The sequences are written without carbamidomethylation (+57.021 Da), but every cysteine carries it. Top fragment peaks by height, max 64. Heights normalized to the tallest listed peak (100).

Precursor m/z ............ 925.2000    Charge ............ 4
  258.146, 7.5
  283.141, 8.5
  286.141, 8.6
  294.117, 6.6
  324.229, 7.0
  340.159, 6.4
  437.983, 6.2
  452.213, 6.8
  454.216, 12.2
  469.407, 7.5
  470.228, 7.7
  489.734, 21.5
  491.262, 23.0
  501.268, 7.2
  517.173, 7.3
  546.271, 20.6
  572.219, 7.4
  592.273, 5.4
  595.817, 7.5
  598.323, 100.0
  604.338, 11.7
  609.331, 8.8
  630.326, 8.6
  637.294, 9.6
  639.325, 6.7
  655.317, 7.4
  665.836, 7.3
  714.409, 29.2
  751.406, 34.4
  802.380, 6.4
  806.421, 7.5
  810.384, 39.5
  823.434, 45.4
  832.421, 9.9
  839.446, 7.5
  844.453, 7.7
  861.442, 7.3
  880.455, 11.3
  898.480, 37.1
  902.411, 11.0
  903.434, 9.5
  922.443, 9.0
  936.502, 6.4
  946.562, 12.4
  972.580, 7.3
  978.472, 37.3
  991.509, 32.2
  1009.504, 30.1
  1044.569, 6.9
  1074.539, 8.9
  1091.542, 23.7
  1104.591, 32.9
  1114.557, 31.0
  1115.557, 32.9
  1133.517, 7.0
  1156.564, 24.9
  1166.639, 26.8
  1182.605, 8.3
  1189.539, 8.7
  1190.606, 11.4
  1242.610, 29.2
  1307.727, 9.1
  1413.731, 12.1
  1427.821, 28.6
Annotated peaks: 491.262 (y4), 604.338 (y5 +I), 751.406 (y6 +F), 898.480 (y7 +F), 1114.557 (y9 +SE), 1242.610 (y10 +Q), 286.141 (b3 +VGE), 810.384 (b9), 978.472 (b11 +PA), 1091.542 (b12 +L), 1190.606 (b13 +V), 880.455 (y7-H2O), 1009.504 (y8-H2O), 1074.539 (b12-NH3), 258.146 (a3), 283.141 (internal-PGQ), 340.159 (internal-AGNP), 1115.557 (y9+i)
Proposed peptides:
1) VGEPGQAGNPALVSAYGTGLEGGTTGIQSEFFINTTR as its M+1 isotope	high
Modified residues: none; Calculated monoisotopic mass: 3695.8067 Da; Bond coverage: 11 of 36; Taxon: Homo sapiens; Order not fixed by the main ion series: V1-E3, P4-N9, P10-A11, S14-I27, S29-E30, N34-R37

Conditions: Source organism: Homo sapiens. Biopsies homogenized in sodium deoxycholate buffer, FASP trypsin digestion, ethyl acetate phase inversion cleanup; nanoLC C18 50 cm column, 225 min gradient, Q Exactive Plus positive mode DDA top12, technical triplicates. Sample conditions: material: colon mucosa biopsy (sigmoid); clinical group: healthy control; method: nanoLC C18, Q Exactive Plus, positive DDA, label-free. Enzymatic digestion was performed using trypsin. Fragmentation by HCD.